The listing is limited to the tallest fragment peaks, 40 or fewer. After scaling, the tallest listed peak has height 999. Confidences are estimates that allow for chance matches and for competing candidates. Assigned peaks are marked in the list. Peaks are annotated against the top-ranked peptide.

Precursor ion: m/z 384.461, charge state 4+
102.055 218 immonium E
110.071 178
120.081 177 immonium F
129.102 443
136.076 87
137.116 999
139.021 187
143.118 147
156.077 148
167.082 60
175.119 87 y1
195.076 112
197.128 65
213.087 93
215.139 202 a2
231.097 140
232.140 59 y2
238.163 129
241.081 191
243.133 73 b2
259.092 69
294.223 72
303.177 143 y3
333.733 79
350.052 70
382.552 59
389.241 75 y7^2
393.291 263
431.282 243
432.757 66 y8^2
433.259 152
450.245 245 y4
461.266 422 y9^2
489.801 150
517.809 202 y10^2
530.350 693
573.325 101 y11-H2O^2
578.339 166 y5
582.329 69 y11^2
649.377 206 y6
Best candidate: IEEELGSKAKFAGR
Posterior probability: 99%
Close rivals: n/a
Theoretical neutral mass: 1533.8151 Da
Share of listed intensity explained: 34%
Backbone bonds with an ion: 12 of 13
From protein: Alpha-enolase (ENO1, P06733)
Species: Homo sapiens
Residues whose order the peaks leave open: I1-E2

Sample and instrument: Sample origin: Homo sapiens. Conditions of this sample: strain: MCF-7; material: cell lysate; method: SILAC, Q Exactive; silac pair: MCF-7 vs MCF-7 control. The proteins were cleaved with trypsin. Fragmentation method: HCD.